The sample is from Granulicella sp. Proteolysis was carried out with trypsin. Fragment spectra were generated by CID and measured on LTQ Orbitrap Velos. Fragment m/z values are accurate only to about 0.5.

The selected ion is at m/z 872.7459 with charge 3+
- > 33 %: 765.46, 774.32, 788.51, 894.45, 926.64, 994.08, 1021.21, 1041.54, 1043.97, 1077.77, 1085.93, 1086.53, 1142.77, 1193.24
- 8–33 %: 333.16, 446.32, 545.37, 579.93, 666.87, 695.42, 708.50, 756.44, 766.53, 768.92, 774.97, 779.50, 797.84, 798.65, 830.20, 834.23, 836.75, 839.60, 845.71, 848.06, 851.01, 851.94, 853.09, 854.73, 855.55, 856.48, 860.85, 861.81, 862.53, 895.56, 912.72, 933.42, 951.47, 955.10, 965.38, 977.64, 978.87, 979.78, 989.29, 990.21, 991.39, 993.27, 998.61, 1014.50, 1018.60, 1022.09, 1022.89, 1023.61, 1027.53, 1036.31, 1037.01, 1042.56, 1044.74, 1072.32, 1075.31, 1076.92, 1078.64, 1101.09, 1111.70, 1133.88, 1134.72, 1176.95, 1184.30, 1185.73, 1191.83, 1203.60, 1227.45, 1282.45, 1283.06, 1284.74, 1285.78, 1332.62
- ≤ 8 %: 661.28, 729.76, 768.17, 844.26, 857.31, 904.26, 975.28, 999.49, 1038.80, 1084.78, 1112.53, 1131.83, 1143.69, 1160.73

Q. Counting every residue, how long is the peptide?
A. Peptide length = 22 residues.

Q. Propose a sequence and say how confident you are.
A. VM(ox)EM(ox)LSEHTLEGWFEGYVLTGR
Conf.: secure
Other possibilities: none close

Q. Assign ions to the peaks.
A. 333.16 -> y3, 446.32 -> y4, 545.37 -> y5, 708.50 -> y6, 765.46 -> y7, 894.45 -> y8, 1041.54 -> y9, 1284.74 -> y11, 661.28 -> y17+++, 1185.73 -> y20++, 1203.60 -> b10, 1332.62 -> b11, 666.87 -> b11++, 788.51 -> b13++, 926.64 -> b15++, 955.10 -> b16++, 1085.93 -> b18++, 1142.77 -> b19++, 1193.24 -> b20++, 779.50 -> b13-H2O++, 853.09 -> b14-H2O++, 766.53 -> y7 isotope, 895.56 -> y8 isotope, 1042.56 -> y9 isotope, 1285.78 -> y11 isotope

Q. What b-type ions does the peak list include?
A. b10, b11, b13, b15, b16, b18, b19 and b20.

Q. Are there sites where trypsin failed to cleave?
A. Count: 0.